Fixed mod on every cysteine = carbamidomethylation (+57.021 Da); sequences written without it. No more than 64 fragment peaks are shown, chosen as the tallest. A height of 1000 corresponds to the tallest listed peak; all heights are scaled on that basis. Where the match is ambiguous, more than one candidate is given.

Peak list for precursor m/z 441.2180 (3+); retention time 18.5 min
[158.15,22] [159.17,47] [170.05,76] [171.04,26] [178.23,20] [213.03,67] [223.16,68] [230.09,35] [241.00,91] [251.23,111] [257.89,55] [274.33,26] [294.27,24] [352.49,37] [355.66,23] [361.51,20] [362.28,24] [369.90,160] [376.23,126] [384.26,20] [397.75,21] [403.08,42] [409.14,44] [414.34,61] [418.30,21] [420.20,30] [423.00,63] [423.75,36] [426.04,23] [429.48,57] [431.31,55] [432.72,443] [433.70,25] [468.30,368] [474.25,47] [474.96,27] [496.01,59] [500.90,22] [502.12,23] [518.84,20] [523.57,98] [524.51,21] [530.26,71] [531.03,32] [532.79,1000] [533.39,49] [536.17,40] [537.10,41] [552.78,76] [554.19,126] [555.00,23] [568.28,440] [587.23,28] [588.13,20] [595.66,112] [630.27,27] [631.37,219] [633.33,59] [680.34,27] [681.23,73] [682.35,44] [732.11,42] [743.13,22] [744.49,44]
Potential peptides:
* WAEALREM(ox)SGR | 99%
PTMs: oxidation on M8
Chemical formula: C55H88N18O18S
Calculated monoisotopic mass: 1320.6245 Da
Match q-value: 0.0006
Source protein: V-type ATP synthase alpha chain (atpA, A0A2T5IRF4)
Protein's organism: Trichococcus patagoniensis
Neutral mass: 1320.632 Da
Order not shown by the fragments: R6-R11
Matched peaks: 532.79 y9++; 432.72 y7++; 568.28 y10++; 468.30 y8++; 376.23 y6++; 251.23 y6+++

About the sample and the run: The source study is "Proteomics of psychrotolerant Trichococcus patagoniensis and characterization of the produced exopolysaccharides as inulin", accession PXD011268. Sample from Trichococcus patagoniensis. Sample details: strain: DSM 18806T; material: cells; treatment: growth at 0 °C; extract: French press lysate, in-gel tryptic digest; fraction: gel slice b. The peptides result from digestion with trypsin. MS2 spectra: CID, acquired on LTQ Orbitrap. Low-resolution MS/MS; allow 0.5 m/z on fragment masses.